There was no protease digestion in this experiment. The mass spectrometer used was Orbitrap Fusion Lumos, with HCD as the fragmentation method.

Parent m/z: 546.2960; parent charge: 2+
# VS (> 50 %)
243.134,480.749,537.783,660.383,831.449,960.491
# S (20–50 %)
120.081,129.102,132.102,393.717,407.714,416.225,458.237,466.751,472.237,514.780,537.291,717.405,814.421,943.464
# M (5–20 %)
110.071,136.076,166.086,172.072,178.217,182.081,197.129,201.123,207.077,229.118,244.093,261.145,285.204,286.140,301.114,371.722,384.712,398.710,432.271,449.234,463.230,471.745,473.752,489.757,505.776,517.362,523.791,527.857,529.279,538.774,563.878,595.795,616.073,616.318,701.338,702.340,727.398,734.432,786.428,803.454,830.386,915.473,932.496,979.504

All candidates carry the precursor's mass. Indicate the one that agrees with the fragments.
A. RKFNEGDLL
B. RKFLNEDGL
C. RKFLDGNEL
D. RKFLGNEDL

Candidate C. The number of matched b and y ions is 5 for A, 5 for B, 10 for C and 5 for D.

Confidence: 0.99
Peak labels:
120.081	imm F
132.102	y1
172.072	int. GN
201.123	int. LD-CO
229.118	int. LD
243.134	y2-H2O
244.093	int. NE
261.145	y2
285.204	b2
286.140	int. LDG
301.114	int. GNE
407.714	b7-NH3(2+)
416.225	b7(2+)
432.271	b3
471.745	b8-H2O(2+)
472.237	b8-NH3(2+)
480.749	b8(2+)
537.291	precursor-H2O(2+)
537.783	precursor-NH3(2+)
660.383	b5
717.405	b6
803.454	a7
814.421	b7-NH3
831.449	b7
932.496	a8
943.464	b8-NH3
960.491	b8